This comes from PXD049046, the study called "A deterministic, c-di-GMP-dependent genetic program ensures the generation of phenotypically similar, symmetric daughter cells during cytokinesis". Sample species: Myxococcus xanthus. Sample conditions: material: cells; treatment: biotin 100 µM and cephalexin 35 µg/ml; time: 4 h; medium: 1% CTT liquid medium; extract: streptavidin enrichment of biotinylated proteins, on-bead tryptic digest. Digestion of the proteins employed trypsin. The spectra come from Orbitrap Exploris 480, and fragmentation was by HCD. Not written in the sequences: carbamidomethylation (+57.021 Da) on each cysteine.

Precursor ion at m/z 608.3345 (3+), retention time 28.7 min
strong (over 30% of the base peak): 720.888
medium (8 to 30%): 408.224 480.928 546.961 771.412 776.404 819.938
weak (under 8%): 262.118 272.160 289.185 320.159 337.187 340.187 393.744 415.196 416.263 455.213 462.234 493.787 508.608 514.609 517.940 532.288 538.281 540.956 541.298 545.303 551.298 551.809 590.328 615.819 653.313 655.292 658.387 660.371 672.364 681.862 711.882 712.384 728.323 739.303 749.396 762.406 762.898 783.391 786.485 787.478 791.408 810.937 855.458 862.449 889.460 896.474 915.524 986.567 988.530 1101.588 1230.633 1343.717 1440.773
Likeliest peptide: LAPTPLEDAEKLEQLR
Confidence: secure
Mods: none
Matched intensity: 71%
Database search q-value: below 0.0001
Organism: Myxococcus xanthus
Observed mass: 1821.982 Da
What each peak is: y12²⁺ = 720.888; y14²⁺ = 819.938; y14³⁺ = 546.961; y13²⁺ = 771.412; y10²⁺ = 615.819; y5 = 658.387; y11²⁺ = 672.364; y10 = 1230.633; y4 = 545.303; y9 = 1101.588; y6 = 786.485; y8 = 986.567; int(PLED) = 455.213; y13³⁺ = 514.609; int(PLE) = 340.187; y7 = 915.524; y9²⁺ = 551.298; y12 = 1440.773; y12-H2O²⁺ isotope = 712.384; y3 = 416.263; y12-H2O²⁺ = 711.882; y8²⁺ = 493.787; y13-NH3²⁺ = 762.898; y15²⁺ = 855.458; y14-H2O²⁺ = 810.937; int(PLEDAE) = 655.292; y6²⁺ = 393.744; int(PTPLED) = 653.313; y13-H2O²⁺ = 762.406; y11 = 1343.717